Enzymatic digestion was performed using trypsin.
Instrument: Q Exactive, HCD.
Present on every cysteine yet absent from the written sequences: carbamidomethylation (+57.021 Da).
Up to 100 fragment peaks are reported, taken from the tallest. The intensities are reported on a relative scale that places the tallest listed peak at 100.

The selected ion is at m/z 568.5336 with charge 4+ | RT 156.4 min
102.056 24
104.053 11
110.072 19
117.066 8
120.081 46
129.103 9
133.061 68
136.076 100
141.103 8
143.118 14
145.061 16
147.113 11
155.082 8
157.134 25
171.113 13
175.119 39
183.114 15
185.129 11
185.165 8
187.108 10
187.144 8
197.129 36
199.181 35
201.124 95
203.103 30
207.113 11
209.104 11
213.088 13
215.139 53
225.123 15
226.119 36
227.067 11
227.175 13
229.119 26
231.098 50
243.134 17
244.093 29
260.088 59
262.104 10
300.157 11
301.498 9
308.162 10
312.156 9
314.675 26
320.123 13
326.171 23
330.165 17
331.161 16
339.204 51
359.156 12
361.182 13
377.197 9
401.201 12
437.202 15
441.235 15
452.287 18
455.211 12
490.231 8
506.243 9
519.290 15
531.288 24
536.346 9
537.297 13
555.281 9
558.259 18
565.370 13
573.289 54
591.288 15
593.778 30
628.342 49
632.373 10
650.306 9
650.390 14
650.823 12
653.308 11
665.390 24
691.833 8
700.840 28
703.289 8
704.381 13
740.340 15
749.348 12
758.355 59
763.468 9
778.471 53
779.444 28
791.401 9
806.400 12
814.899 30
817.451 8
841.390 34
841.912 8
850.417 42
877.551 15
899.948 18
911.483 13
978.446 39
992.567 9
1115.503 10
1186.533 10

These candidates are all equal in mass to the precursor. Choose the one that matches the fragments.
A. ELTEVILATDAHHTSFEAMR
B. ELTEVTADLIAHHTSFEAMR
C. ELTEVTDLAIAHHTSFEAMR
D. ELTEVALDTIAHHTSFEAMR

Choice D, ELTEVALDTIAHHTSFEAMR.

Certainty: 0.99
Explained peaks:
a1: 102.056
immonium M: 104.053
immonium H: 110.072
immonium F: 120.081
y1: 175.119
a2: 215.139
b2-H2O: 225.123
b2: 243.134
EVA internal: 300.157
TEV-H2O internal: 312.156
b3-H2O: 326.171
TEV internal: 330.165
y3: 377.197
TEVA internal: 401.201
b4-H2O: 455.211
y4: 506.243
y9++: 558.259
y10++: 593.778
y5: 653.308
y12-H2O++: 691.833
y12++: 700.840
y6: 740.340
y13-H2O++: 749.348
y13++: 758.355
y14++: 814.899
y7: 841.390
y15-NH3++: 841.912
y15++: 850.417
y16++: 899.948
y8: 978.446
y9: 1115.503
y10: 1186.533
Further peaks fit a co-eluting peptide: SGDVIEYLLK, 2+, precursor 568.81. Ions: b2 145.061, y1 147.113, b3 260.088, b4 359.156, y4 536.346, y5 665.390, y6 778.471, y8 992.567